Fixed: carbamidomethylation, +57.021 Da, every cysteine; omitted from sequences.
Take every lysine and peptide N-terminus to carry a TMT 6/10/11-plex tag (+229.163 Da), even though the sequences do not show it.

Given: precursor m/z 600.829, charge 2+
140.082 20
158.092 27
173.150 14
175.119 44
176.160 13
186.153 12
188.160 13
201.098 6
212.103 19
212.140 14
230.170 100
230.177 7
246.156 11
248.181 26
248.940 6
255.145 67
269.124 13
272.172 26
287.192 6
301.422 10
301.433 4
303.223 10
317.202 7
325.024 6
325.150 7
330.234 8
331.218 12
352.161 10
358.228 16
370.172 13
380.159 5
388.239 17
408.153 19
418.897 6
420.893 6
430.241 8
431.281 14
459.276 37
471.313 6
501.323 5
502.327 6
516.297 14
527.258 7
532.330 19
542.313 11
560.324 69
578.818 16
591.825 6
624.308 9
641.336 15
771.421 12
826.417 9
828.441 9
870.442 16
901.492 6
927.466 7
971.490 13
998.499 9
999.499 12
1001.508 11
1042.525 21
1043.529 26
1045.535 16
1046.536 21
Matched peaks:
175.119 y(1)
272.172 y(2)
430.241 y(4)
641.336 y(6)
870.442 y(9)
331.218 b(1)
388.239 b(2)
459.276 b(3)
560.324 b(4)
771.421 b(6)
828.441 b(7)
158.092 y(1)-NH3
255.145 y(2)-NH3
527.258 y(5)-NH3
624.308 y(6)-NH3
542.313 b(4)-H2O
303.223 a(1)
431.281 a(3)
532.330 a(4)
591.825 prec-H2O++
212.103 internal PN
269.124 internal PNG
370.172 internal TPNG
230.170 tag ion
Possible sequences: {"TGATPNGTPR": 0.99}
Modifications: only the fixed ones; Molecular formula: C47[13C]4H86N15[15N]O17; Theoretical neutral mass: 1199.6461 Da; Explained intensity: 56%; Bond coverage: 8 of 9; Organism: Mus musculus; Precursor neutral mass: 1199.643 Da; Residues the ladder does not order: P5-N6

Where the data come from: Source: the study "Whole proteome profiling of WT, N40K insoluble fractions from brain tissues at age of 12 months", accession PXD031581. The biological source of the sample is Mus musculus. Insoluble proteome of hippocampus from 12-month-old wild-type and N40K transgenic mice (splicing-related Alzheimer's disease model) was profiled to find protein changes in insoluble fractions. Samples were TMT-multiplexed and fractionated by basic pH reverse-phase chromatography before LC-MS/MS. Experimental condition: run type: fraction series; material: hippocampus; time: 12 months of age; extract: RIPA-insoluble fraction (8 M urea, 2% SDS); tmt mix: wild type and N40K transgenic; fraction: 28. The enzyme used for digestion was trypsin. The instrument was Q Exactive HF, and the fragmentation method was HCD.